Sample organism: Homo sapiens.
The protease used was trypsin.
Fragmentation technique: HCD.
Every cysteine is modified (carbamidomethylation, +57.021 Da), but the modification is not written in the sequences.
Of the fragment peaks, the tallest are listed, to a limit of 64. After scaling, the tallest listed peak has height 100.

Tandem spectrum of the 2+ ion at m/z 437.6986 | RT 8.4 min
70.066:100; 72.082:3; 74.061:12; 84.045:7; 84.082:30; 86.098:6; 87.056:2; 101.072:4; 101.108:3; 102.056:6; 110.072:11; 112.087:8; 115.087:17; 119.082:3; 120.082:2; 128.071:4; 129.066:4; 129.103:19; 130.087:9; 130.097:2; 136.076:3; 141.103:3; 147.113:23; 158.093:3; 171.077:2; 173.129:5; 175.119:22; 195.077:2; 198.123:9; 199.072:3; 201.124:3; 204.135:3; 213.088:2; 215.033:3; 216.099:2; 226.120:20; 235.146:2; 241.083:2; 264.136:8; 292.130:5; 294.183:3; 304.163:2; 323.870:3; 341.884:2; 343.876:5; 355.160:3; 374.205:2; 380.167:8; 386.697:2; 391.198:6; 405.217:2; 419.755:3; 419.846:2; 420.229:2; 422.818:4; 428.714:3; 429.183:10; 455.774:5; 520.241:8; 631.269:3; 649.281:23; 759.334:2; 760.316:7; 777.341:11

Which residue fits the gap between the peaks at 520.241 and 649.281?
The gap amounts to 129.040; the matching residue is glutamate (E) at residue mass 129.043.

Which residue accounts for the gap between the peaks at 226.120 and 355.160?
The spacing of 129.040 matches glutamate (E), whose residue mass is 129.043.

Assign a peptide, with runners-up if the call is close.
PQEESER
Estimated probability: 99%

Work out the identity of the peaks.
  175.119 y1 +R
  304.163 y2 +E
  391.198 y3 +S
  520.241 y4 +E
  649.281 y5 +E
  777.341 y6 +Q
  226.120 b2 +PQ
  355.160 b3 +E
  158.093 y1-NH3
  631.269 y5-H2O
  759.334 y6-H2O
  760.316 y6-NH3
  380.167 y6-H2O++
  198.123 a2
  429.183 precursor-NH3++
  70.066 P immonium
  84.045 E-H2O immonium
  101.072 Q immonium
  102.056 E immonium
  112.087 R-NH3 immonium

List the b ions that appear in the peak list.
b2 and b3.